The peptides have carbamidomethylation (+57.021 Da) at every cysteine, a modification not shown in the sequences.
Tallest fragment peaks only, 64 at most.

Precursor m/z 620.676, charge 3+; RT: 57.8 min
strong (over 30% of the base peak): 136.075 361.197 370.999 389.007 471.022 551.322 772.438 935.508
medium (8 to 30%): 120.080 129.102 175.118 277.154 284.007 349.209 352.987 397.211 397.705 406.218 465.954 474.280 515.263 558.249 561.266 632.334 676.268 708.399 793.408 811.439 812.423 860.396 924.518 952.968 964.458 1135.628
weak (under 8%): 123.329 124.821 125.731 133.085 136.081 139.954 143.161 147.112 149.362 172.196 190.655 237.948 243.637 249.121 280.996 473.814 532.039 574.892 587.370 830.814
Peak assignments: [(175.118, "y1 +R"), (361.197, "y2 +W"), (474.280, "y3 +L"), (587.370, "y4 +L"), (772.438, "y6 +GQ"), (935.508, "y7 +Y"), (1135.628, "y9 +SL"), (811.439, "b8"), (406.218, "b8^2+"), (924.518, "b9 +L"), (249.121, "b5-17^2+"), (793.408, "b8-18"), (397.211, "b8-18^2+"), (397.705, "b8-17^2+"), (277.154, "internal LY"), (136.075, "imm Y")]
Peptide call: KNSSPPLSLYGQLLWR via the M+1 peak - probable
Mods: none | Chemical formula: C86H135N23O23 | Theoretical neutral mass: 1858.0101 Da | Intensity explained: 47% | Bonds covered: 8 of 15 | Species: Homo sapiens | Neutral mass: 1859.006 Da (M+1 peak)

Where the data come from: The analysed material came from Homo sapiens. The enzyme used for digestion was trypsin. Tandem mass spectra were obtained by HCD.